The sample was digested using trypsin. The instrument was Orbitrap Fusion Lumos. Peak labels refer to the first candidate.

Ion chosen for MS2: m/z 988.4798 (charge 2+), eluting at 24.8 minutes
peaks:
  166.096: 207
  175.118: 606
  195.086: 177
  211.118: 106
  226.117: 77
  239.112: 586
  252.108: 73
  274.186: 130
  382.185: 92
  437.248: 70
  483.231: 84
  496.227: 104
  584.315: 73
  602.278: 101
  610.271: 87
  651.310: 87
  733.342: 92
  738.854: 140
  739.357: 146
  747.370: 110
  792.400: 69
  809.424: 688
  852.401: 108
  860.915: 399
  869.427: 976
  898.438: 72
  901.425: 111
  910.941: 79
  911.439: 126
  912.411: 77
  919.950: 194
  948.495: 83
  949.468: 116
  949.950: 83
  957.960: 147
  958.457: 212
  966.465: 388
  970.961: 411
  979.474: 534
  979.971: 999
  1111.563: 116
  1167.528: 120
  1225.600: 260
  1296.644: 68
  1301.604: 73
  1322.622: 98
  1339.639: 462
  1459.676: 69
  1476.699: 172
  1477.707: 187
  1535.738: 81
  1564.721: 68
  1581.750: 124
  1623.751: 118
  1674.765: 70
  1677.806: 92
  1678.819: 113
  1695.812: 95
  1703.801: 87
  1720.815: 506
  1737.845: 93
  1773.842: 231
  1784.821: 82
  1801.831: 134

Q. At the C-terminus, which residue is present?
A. R = arginine.

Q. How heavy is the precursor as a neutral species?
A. 1974.945 Da, calculated as (m/z − 1.00728) × 2.

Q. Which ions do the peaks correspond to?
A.
175.118	y(1)
211.118	a(2)
226.117	PQ internal
239.112	b(2)
252.108	HN internal
274.186	y(2)
382.185	PFH internal
437.248	y(3)
483.231	b(4)
496.227	PFHN internal
584.315	y(4)
602.278	b(5)-H2O
610.271	PFHNN internal
738.854	y(11)-NH3²⁺
739.357	y(11)-NH3²⁺+i
747.370	y(11)²⁺
792.400	y(6)-NH3
809.424	y(6)
860.915	y(13)-NH3²⁺
869.427	y(13)²⁺
901.425	b(14)²⁺
910.941	y(14)-H2O²⁺
911.439	y(14)-NH3²⁺
919.950	y(14)²⁺
948.495	y(7)-NH3
979.474	p-H2O²⁺
979.971	p-NH3²⁺
1111.563	y(8)-NH3
1167.528	b(9)
1225.600	y(9)-NH3
1339.639	y(10)-NH3
1476.699	y(11)-NH3
1477.707	y(11)-NH3+i
1720.815	y(13)-NH3
1737.845	y(13)
1773.842	a(14)
1784.821	b(14)-NH3
1801.831	b(14)

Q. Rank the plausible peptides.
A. HTPFHNNYRPQFYVR
Match confidence: almost certain, 99%

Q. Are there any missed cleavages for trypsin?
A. It has none.

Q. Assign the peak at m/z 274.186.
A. m/z 274.186 represents y(2), namely the last 2 residues (VR), charge 1+.

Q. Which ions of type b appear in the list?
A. b2, b4, b9 and b14.

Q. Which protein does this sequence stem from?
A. Elongation factor Tu (tuf, A5FIJ9), residues 321 to 335.